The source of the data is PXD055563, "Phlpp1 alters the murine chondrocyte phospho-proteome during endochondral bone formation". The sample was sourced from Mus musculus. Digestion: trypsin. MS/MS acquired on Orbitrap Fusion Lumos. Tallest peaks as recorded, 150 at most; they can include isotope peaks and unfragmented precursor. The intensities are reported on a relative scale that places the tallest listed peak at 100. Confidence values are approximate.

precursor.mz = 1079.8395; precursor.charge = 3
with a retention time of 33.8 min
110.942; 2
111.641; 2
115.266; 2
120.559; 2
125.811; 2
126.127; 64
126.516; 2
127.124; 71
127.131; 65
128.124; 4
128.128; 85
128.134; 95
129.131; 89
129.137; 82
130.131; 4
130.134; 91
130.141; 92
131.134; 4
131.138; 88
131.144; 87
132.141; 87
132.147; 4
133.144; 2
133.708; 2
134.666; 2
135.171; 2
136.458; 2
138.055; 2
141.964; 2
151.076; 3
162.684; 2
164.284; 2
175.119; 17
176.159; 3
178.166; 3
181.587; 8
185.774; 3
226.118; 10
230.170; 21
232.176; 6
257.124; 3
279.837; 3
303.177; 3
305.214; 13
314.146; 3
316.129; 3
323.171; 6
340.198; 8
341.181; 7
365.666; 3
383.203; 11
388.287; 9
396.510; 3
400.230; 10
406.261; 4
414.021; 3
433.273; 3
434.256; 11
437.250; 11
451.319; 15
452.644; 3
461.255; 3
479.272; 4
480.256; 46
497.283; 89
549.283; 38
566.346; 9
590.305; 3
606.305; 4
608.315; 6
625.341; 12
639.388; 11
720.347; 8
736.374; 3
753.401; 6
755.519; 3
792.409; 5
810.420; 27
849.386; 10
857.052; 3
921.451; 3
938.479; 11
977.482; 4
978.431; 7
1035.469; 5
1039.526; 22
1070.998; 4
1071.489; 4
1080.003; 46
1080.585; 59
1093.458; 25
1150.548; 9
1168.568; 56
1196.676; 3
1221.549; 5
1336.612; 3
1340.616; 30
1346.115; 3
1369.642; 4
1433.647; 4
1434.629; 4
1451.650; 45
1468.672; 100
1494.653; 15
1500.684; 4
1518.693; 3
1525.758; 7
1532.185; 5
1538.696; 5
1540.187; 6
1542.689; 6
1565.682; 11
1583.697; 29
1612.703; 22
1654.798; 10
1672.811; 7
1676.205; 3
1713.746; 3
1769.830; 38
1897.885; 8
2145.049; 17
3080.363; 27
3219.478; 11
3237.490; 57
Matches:
#1 (+304.21)-EDGNEEDK(+304.21)EN(+0.98)QGDETQGQQPPQR (confidence 0.99)
Monoisotopic mass: 3236.4951 Da | Error: +0.5 ppm | Matched intensity: 81% | Bonds covered: 21 of 22 | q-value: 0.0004 | From protein: Y-box-binding protein 1 (Ybx1, P62960) | Organism: Mus musculus
Identified fragments: 1468.67 y13 | 128.13 reporter | 130.14 reporter | 130.13 reporter | 497.28 y4 | 129.13 reporter | 131.14 reporter | 131.14 reporter | 132.14 reporter | 128.13 reporter | 129.14 reporter | 127.12 reporter | 127.13 reporter | 126.13 reporter | 3237.49 parent | 1168.57 y10 | 480.26 y4-NH3 | 1451.65 y13-NH3 | 549.28 b2 | 1769.83 b10 | 1340.62 y12 | 1583.70 y14 | 810.42 y7 | 1093.46 b7 | 1039.53 y9 | 2145.05 y16 | 175.12 y1 | 305.21 tag ion | 625.34 y5 | 938.48 y8 | 383.20 y3-NH3 | 434.26 b1 | 1565.68 y14-H2O | 226.12 QP internal | 1654.80 b9 | 849.39 b5 | 400.23 y3 | 1150.55 y10-H2O | 720.35 b4 | 1897.89 b11 | 1525.76 b8 | 978.43 b6 | 753.40 y6 | 608.32 y5-NH3 | 323.17 QPP internal | 792.41 DK(+304.21)EN(+0.98) internal | 1532.19 b22++ | 1035.47 b13++ | 128.12 reporter | 131.13 reporter | 130.13 reporter | 406.26 a1 | 479.27 y4-H2O | 132.15 reporter | 606.31 b3 | 257.12 QQ internal | 1336.61 y21-NH3++ | 921.45 y8-NH3 | 303.18 y2 | 314.15 QGQ internal | 736.37 y6-NH3 | 133.14 reporter